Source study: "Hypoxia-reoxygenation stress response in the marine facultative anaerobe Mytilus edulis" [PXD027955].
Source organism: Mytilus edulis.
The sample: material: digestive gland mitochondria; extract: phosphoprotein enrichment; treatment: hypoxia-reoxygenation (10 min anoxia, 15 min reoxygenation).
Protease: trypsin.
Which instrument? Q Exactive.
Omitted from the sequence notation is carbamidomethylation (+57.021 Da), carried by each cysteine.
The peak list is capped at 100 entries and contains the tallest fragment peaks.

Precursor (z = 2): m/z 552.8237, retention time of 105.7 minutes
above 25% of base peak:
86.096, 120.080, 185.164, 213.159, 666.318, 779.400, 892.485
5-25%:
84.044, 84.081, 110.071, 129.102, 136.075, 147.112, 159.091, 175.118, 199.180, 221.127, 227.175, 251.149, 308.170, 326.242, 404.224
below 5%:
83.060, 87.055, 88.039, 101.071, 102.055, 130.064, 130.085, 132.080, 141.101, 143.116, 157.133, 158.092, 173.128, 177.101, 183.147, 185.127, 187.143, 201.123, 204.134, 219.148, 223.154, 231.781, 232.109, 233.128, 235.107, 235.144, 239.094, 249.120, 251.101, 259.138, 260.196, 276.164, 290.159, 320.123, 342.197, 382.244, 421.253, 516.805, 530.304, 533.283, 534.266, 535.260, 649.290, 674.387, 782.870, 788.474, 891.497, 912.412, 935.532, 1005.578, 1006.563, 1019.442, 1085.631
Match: VILLDFGATR - high
Modified residues: none
Chemical formula: C51H85N13O14
Calculated monoisotopic mass: 1103.6339 Da
Matched intensity: 69%
Bond coverage: 6 of 9
Protein: ADCK (MEDL_39366, A0A8S3T782)
Protein's organism: Mytilus edulis
Precursor neutral mass: 1103.633 Da
Marked peaks: 86.096 = imm L/I; 185.164 = a(2); 892.485 = y(8); 213.159 = b(2); 779.400 = y(7); 666.318 = y(6); 120.080 = imm F; 199.180 = int. IL-CO; 175.118 = y(1); 404.224 = y(4); 227.175 = int. IL; 326.242 = b(3); 158.092 = y(1)-NH3; 259.138 = y(2)-NH3; 649.290 = y(6)-NH3; 534.266 = y(5)-NH3; 88.039 = imm D; 320.123 = int. DFG; 533.283 = y(5)-H2O; 276.164 = y(2)